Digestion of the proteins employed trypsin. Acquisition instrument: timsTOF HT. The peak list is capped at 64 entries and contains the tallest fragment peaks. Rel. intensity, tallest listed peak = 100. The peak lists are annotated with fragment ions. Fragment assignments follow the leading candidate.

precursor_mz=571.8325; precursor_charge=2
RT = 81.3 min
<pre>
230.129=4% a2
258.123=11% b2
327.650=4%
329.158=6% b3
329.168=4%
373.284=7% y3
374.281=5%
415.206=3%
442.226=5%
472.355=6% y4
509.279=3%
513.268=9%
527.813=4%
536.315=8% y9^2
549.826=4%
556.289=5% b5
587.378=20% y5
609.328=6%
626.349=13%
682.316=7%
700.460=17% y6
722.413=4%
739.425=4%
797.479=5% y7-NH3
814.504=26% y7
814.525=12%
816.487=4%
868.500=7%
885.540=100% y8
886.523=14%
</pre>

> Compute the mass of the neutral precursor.
Computed: 1141.650 Da. Method: (m/z − 1.00728) × 2.

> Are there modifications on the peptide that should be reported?
The answer is no.

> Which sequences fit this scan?
AWANIDVLLK
How sure: 0.99
Next best: none

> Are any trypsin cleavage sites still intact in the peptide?
None present.